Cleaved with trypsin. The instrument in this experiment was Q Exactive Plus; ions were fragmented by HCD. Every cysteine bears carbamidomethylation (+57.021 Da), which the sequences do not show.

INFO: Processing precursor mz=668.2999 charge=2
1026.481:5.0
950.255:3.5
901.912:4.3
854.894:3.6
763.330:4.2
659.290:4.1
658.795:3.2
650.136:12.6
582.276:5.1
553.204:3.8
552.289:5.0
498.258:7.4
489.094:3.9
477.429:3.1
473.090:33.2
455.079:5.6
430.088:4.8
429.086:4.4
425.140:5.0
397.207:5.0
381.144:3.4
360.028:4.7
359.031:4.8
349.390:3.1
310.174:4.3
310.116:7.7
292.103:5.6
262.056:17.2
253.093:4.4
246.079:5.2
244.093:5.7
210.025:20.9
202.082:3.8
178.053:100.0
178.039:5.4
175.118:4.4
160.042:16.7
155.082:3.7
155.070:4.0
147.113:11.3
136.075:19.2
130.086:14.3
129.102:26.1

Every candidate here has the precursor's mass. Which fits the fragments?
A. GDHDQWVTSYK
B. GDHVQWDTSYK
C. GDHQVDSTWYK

A
Series b and y, matched ions: 9 for A, 7 for B and 5 for C.

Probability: 99%
Ion assignments:
  129.102 y1-H2O
  130.086 y1-NH3
  136.075 imm(Y)
  147.113 y1
  292.103 b3-H2O
  310.116 b3
  310.174 y2
  397.207 y3
  425.140 b4
  498.258 y4
  553.204 b5
  582.276 y9++
  659.290 precursor-H2O++
  1026.481 y8